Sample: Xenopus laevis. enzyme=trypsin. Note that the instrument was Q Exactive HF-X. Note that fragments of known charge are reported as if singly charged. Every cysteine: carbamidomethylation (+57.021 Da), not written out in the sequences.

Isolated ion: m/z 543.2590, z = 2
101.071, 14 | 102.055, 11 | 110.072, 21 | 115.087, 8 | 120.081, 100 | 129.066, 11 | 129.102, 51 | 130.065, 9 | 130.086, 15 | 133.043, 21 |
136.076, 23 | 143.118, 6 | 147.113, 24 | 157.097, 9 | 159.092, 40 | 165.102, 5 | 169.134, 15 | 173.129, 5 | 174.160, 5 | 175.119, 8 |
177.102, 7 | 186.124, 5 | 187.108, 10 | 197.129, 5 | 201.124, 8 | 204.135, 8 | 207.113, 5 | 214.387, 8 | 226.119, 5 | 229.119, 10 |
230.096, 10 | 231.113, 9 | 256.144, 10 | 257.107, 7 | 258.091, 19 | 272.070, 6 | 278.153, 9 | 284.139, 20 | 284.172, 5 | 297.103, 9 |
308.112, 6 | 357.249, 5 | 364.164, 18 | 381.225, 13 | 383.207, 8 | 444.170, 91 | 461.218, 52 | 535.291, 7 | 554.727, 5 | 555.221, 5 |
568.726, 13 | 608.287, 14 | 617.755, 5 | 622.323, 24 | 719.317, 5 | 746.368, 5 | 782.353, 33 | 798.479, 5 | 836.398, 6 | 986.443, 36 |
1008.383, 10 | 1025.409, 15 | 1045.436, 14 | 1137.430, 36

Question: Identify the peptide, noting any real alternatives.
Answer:
1. VGFCSGSIMK	very high

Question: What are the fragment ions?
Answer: 120.081 imm(F); 129.102 a(2); 130.086 y(1)-NH3; 133.043 imm(C(cam)); 147.113 y(1); 157.097 b(2); 278.153 y(2); 535.291 y(5); 622.323 y(6); 782.353 y(7); 986.443 y(9)

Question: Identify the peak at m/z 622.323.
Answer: The signal at m/z 622.323 corresponds to y(6), namely the last 6 residues (SGSIMK), charge 1+.

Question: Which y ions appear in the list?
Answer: y1, y2, y5, y6, y7 and y9.